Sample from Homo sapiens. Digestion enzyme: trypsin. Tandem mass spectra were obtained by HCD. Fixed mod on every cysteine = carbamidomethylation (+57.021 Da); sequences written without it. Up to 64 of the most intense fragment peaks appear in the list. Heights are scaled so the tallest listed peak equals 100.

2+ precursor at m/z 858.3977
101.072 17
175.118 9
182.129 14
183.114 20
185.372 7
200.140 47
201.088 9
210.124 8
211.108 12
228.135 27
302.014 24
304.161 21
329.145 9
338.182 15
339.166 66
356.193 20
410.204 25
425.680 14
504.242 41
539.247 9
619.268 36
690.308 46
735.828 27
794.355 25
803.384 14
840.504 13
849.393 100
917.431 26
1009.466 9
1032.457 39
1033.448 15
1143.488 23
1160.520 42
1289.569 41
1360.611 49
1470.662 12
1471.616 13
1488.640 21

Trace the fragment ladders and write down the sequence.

The precursor sits at m/z 858.3977 with charge 2+, so the neutral mass is 1714.781 Da.

y-ion series, C-terminus onward, starting at 19.018 (water plus a proton):
y1 175.118: +156.100 = R
y2 304.161: +129.043 = E
y4 504.242: +200.081 = a gap (could be A + E, in either order)
y5 619.268: +115.026 = D
y6 690.308: +71.040 = A
y7 803.384: +113.076 = L/I
y8 917.431: +114.047 = N
y9 1032.457: +115.026 = D
y10 1160.520: +128.063 = Q
y11 1289.569: +129.049 = E
y12 1360.611: +71.042 = A
What is left from the last y ion to MH+: 355.18 = a gap, left open

b ions in order from the N-terminus, measured from a proton (1.007):
b2 228.135: +227.128 = a gap (could be A + R, or L/I + N, or Q + V, in either order)
b3 356.193: +128.058 = Q

These steps get as far as [227.128 Da]QAEQDNLAD[200.081 Da]ER, leaving the gaps open. L = Leu or Ile.

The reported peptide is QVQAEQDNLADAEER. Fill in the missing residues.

QV weighs 227.127, for the gap of 227.128.
AE weighs 200.080, for the gap of 200.081.
Peptide mass: 1714.776 Da (calculated).

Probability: 99%
Fragment ions: 175.118 y_1, 304.161 y_2, 504.242 y_4, 619.268 y_5, 690.308 y_6, 803.384 y_7, 917.431 y_8, 1032.457 y_9, 1160.520 y_10, 1289.569 y_11, 1360.611 y_12, 1488.640 y_13, 794.355 y_14^2+, 228.135 b_2, 356.193 b_3, 1143.488 y_10-NH3, 1470.662 y_13-H2O, 1471.616 y_13-NH3, 735.828 y_13-H2O^2+, 210.124 b_2-H2O, 211.108 b_2-NH3, 338.182 b_3-H2O, 339.166 b_3-NH3, 410.204 b_4-NH3, 539.247 b_5-NH3, 1009.466 b_9-NH3, 101.072 a_1, 200.140 a_2, 849.393 precursor-H2O^2+, 201.088 int AE, 329.145 int QAE